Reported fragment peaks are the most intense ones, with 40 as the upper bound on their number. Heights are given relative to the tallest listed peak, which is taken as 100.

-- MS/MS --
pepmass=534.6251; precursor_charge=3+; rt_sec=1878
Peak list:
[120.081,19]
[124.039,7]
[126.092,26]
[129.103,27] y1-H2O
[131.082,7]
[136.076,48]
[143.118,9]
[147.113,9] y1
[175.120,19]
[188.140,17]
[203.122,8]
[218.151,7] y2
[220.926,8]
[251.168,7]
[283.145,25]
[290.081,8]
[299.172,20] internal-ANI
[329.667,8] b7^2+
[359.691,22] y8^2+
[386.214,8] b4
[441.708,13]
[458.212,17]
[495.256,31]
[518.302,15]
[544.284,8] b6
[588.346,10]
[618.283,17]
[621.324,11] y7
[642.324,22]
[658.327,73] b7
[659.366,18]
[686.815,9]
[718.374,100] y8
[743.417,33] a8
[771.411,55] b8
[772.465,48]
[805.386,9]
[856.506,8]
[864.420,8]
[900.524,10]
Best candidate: GRTASANIIPSSTGAAK
Estimated confidence: near certain
Runners-up: nothing close
Precursor error: +0.1 ppm | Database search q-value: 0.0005 | From protein: Glyceraldehyde-3-phosphate dehydrogenase (GAP, D7FSU9) | Measured neutral mass: 1600.853 Da | Peptide ends: one end was not made by the enzyme | Stretches of unproven order: G1-A4, S5-A6, S11-A15

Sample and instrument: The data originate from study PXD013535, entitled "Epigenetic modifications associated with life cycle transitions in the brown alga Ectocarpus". Sample origin: Ectocarpus siliculosus. Sample conditions: strain: Ec32; material: histones from isolated nuclei; extract: acid-extracted histones, SDS-PAGE gel band, protease digest. The enzyme used for digestion was trypsin. Acquired on Q Exactive HF-X with HCD.